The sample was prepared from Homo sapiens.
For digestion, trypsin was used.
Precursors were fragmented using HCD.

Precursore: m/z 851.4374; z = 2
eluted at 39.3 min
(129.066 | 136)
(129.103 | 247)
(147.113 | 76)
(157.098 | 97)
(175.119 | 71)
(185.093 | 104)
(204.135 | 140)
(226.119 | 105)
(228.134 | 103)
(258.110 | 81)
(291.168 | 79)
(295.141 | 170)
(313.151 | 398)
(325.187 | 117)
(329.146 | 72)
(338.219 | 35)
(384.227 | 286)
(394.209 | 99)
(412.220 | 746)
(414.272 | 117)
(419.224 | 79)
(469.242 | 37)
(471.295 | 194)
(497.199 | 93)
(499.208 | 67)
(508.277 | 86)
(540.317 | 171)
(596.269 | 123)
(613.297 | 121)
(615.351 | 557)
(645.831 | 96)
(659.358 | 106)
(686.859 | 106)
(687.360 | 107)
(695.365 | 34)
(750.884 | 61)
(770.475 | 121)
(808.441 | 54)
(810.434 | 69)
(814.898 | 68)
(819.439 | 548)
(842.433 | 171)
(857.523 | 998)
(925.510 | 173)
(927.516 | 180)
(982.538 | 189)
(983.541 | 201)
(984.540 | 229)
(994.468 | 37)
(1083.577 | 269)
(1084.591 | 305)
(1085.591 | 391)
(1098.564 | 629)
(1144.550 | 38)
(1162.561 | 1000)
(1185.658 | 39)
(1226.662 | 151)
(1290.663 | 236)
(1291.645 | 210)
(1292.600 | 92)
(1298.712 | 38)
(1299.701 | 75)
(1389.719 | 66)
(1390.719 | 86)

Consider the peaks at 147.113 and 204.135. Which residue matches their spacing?
The peaks are 57.022 apart, matching glycine (G) with residue mass 57.021.

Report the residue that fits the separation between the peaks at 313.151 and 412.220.
The two peaks differ by 99.069; this matches valine (V), residue mass 99.068.

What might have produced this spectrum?
SPQVKPASTM[Oxidation]GMGPLGK [high]

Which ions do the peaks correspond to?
[(129.103, "y1-H2O"), (147.113, "y1"), (157.098, "a2"), (185.093, "b2"), (204.135, "y2"), (295.141, "b3-H2O"), (313.151, "b3"), (325.187, "int PQV"), (384.227, "a4"), (394.209, "b4-H2O"), (412.220, "b4"), (414.272, "y4"), (471.295, "y5"), (540.317, "b5"), (645.831, "y13²⁺"), (659.358, "y7"), (686.859, "y14-NH3²⁺"), (687.360, "y14-NH3²⁺ 13C"), (695.365, "y14²⁺"), (750.884, "y15-NH3²⁺"), (819.439, "precursor-CH4SO²⁺"), (842.433, "precursor-H2O²⁺"), (994.468, "y10"), (1098.564, "y12-CH4SO"), (1144.550, "y12-H2O"), (1162.561, "y12"), (1226.662, "y13-CH4SO"), (1290.663, "y13"), (1389.719, "y14"), (1390.719, "y14 13C")]

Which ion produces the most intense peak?
You are looking at y12 at m/z 1162.561, which corresponds to the last 12 residues (PASTMGMGPLGK), charge 1+.

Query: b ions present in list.
b2, b3, b4 and b5.

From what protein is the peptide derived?
Treacle protein (TCOF1, Q13428), residues 503 to 519.